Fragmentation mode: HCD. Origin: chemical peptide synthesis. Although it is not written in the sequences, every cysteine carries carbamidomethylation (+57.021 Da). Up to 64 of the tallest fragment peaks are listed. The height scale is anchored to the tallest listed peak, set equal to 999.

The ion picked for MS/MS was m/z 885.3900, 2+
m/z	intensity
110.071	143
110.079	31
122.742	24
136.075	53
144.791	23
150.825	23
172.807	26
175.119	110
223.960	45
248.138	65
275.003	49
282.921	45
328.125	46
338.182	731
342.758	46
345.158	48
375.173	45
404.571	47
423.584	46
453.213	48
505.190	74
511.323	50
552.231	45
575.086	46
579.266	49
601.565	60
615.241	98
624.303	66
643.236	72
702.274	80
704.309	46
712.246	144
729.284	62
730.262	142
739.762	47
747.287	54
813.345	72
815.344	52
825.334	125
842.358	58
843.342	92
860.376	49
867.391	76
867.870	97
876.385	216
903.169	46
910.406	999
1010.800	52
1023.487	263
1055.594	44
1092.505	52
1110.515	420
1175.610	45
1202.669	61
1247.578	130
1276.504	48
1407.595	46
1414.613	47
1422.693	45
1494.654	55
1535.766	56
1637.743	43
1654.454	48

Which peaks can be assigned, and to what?
175.119 y1 +R
338.182 y2 +Y
453.213 y3 +D
813.345 y6 +SSW
910.406 y7 +P
1023.487 y8 +L
1110.515 y9 +S
1247.578 y10 +H
624.303 y10++
1407.595 y11 +C
704.309 y11++
1494.654 y12 +S
747.287 b6
860.376 b7 +L
1092.505 y9-H2O
345.158 b3-H2O
505.190 b4-H2O
643.236 b5-NH3
729.284 b6-H2O
730.262 b6-NH3
842.358 b7-H2O
843.342 b7-NH3
248.138 a2
876.385 precursor-H2O++
110.071 Imm-H
136.075 Imm-Y

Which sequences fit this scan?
{"QFSCHSLPSSWDYR": "99%"}

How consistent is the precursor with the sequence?
The deviation from the calculated m/z of 885.3887 is +1.5 ppm.

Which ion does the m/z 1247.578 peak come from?
It is y10 at m/z 1247.578: the last 10 residues (HSLPSSWDYR), charge 1+.

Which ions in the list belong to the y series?
y1, y2, y3, y6, y7, y8, y9, y10, y11 and y12.

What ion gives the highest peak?
Ion y7 is the peak at m/z 910.406: the last 7 residues (PSSWDYR), charge 1+.